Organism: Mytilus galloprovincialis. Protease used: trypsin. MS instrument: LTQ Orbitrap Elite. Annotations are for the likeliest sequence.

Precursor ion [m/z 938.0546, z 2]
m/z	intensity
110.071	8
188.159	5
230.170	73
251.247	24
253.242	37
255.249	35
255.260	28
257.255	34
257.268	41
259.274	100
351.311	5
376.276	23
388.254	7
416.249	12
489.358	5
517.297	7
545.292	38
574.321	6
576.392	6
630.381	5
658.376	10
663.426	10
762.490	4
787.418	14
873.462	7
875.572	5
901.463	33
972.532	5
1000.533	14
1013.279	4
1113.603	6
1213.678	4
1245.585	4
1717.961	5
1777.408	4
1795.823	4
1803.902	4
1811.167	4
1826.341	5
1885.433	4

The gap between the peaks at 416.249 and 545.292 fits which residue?
Peak-to-peak difference 129.043; matches glutamate (E), residue mass 129.043.

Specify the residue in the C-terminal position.
K, lysine.

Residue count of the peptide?
12 residues.

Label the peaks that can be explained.
376.276 (y1) | 489.358 (y2) | 576.392 (y3) | 663.426 (y4) | 762.490 (y5) | 875.572 (y6) | 416.249 (b1) | 545.292 (b2) | 658.376 (b3) | 787.418 (b4) | 901.463 (b5) | 1000.533 (b6) | 1113.603 (b7) | 388.254 (a1) | 517.297 (a2) | 630.381 (a3) | 873.462 (a5) | 972.532 (a6) | 230.170 (intact tag)

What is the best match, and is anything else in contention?
[TMT6plex]-WEIENVLVSSIK[TMT6plex] - 0.99